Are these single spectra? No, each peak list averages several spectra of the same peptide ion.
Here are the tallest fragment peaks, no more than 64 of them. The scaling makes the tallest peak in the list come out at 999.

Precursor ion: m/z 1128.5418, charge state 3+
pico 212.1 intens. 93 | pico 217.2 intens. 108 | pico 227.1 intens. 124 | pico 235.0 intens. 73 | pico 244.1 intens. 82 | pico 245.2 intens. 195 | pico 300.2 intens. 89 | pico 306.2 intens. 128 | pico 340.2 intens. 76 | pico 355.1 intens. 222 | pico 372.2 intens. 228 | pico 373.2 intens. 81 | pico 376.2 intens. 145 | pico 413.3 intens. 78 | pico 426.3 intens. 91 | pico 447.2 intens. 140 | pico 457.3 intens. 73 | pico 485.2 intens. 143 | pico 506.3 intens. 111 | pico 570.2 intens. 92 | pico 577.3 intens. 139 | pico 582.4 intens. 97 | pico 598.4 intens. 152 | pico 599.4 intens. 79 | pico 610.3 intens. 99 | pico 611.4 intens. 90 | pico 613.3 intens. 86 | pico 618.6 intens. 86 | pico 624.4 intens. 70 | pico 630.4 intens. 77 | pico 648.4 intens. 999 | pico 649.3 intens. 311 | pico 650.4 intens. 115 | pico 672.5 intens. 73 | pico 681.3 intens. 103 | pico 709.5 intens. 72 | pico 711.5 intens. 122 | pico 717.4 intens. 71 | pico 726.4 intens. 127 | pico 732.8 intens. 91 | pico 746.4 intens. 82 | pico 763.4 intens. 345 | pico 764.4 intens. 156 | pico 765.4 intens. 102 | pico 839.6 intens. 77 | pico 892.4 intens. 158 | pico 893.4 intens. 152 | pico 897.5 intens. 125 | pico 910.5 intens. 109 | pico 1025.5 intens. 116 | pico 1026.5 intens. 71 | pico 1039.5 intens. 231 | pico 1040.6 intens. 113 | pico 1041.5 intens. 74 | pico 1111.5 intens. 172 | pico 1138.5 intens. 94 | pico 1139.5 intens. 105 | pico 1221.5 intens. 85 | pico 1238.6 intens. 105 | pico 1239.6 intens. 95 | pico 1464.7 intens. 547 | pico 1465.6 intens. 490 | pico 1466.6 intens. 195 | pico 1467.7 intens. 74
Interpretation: GAPNC[+57.0215]LLLADLPFMAYATPEQAFEN[+0.9840]AATVMR
Est. probability: 0.99
Other possibilities: none
Calculated monoisotopic mass: 3382.6036 Da; Intensity explained: 54%; Bonds covered: 16 of 30; Protein match: 3-methyl-2-oxobutanoate hydroxymethyltransferase (panB, P31057); Order not shown by the fragments: G1-N4, C5-L6, P12-T18, P19-E20, Q21-A22, T28-V29, M30-R31
Annotation:
pico 212.1 intens. 93 = n/a | pico 217.2 intens. 108 = n/a | pico 227.1 intens. 124 = n/a | pico 235.0 intens. 73 = n/a | pico 244.1 intens. 82 = n/a | pico 245.2 intens. 195 = n/a | pico 300.2 intens. 89 = n/a | pico 306.2 intens. 128 = y2 | pico 340.2 intens. 76 = b4 | pico 355.1 intens. 222 = n/a | pico 372.2 intens. 228 = n/a | pico 373.2 intens. 81 = n/a | pico 376.2 intens. 145 = n/a | pico 413.3 intens. 78 = n/a | pico 426.3 intens. 91 = n/a | pico 447.2 intens. 140 = n/a | pico 457.3 intens. 73 = n/a | pico 485.2 intens. 143 = n/a | pico 506.3 intens. 111 = y4 | pico 570.2 intens. 92 = n/a | pico 577.3 intens. 139 = y5 | pico 582.4 intens. 97 = n/a | pico 598.4 intens. 152 = n/a | pico 599.4 intens. 79 = n/a | pico 610.3 intens. 99 = n/a | pico 611.4 intens. 90 = n/a | pico 613.3 intens. 86 = b6 | pico 618.6 intens. 86 = n/a | pico 624.4 intens. 70 = n/a | pico 630.4 intens. 77 = y6-H2O | pico 648.4 intens. 999 = y6 | pico 649.3 intens. 311 = y6 13C | pico 650.4 intens. 115 = n/a | pico 672.5 intens. 73 = n/a | pico 681.3 intens. 103 = n/a | pico 709.5 intens. 72 = n/a | pico 711.5 intens. 122 = n/a | pico 717.4 intens. 71 = n/a | pico 726.4 intens. 127 = b7 | pico 732.8 intens. 91 = y13++ | pico 746.4 intens. 82 = y7-NH3 | pico 763.4 intens. 345 = y7 | pico 764.4 intens. 156 = y7 13C | pico 765.4 intens. 102 = n/a | pico 839.6 intens. 77 = b8 | pico 892.4 intens. 158 = y8 | pico 893.4 intens. 152 = n/a | pico 897.5 intens. 125 = n/a | pico 910.5 intens. 109 = b9 | pico 1025.5 intens. 116 = b10 | pico 1026.5 intens. 71 = b10 13C | pico 1039.5 intens. 231 = y9 | pico 1040.6 intens. 113 = y9 13C | pico 1041.5 intens. 74 = n/a | pico 1111.5 intens. 172 = n/a | pico 1138.5 intens. 94 = b11 | pico 1139.5 intens. 105 = n/a | pico 1221.5 intens. 85 = y11-NH3 | pico 1238.6 intens. 105 = y11 | pico 1239.6 intens. 95 = y11 13C | pico 1464.7 intens. 547 = y13 | pico 1465.6 intens. 490 = y13 13C | pico 1466.6 intens. 195 = n/a | pico 1467.7 intens. 74 = n/a

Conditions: The specimen is from Escherichia coli. Fragmentation mode: HCD. Expect fragment mass errors of up to 0.5 m/z.